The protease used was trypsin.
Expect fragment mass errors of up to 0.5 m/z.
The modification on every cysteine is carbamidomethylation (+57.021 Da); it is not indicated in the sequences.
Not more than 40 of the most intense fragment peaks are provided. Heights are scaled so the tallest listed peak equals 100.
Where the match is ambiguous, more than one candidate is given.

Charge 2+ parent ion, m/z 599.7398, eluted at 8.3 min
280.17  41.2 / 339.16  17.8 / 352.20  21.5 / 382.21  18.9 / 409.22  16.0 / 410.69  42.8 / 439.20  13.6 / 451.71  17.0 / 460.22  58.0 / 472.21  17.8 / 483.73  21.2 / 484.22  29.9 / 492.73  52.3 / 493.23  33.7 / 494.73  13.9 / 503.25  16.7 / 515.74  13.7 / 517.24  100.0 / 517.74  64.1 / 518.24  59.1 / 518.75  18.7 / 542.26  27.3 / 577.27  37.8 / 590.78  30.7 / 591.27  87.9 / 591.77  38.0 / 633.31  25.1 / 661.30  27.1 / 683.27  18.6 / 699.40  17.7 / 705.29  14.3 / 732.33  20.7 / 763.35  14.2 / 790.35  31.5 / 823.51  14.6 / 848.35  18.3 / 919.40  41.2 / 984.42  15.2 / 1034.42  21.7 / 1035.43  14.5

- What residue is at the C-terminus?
  Phenylalanine, symbol F.

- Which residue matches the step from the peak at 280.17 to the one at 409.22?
  The distance between the peaks is 129.05, which fits the residue mass of glutamate (E), 129.04.

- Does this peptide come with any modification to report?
  No modification to report.

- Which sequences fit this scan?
  * DVHDGHEENF - 0.99

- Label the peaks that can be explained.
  [(280.17, "y(2)"), (352.20, "b(3)"), (409.22, "y(3)"), (439.20, "a(4)"), (460.22, "b(8)^2"), (483.73, "y(8)-H2O^2"), (492.73, "y(8)^2"), (517.24, "b(9)^2"), (542.26, "y(9)^2"), (590.78, "parent-H2O^2"), (633.31, "a(6)"), (661.30, "b(6)"), (732.33, "y(6)"), (790.35, "b(7)"), (919.40, "b(8)"), (984.42, "y(8)")]

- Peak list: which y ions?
  y2, y3, y6, y8 and y9.